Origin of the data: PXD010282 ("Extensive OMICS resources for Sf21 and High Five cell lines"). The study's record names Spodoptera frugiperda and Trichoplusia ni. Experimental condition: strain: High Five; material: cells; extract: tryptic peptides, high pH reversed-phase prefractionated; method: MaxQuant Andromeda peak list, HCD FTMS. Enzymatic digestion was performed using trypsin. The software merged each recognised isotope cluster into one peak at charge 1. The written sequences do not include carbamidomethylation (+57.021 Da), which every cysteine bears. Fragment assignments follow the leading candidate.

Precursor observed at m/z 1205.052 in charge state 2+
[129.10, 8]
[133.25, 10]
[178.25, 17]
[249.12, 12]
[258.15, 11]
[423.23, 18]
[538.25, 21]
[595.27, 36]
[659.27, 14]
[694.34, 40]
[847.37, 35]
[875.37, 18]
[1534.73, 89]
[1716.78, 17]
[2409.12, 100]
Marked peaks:
* 423.23 = y3+
* 538.25 = y4+
* 595.27 = y5+
* 694.34 = y6+
* 1534.73 = y14+
* 249.12 = b2+
* 875.37 = b7+
* 129.10 = y1-H2O+
* 258.15 = y2-H2O+
* 847.37 = a7+
Assignment: FTIDCTHPAEDSILDVGN(+0.98)FEK
Conf.: good, 90%
Lower-ranked matches: nothing close
PTMs: deamidation on N18
Monoisotopic mass: 2408.0842 Da
Share of listed intensity explained: 65%
Bonds covered: 6 of 20
Protein: Large ribosomal subunit protein eL22 (LOC113495020, A0A7E5VM49)
Location: 41-61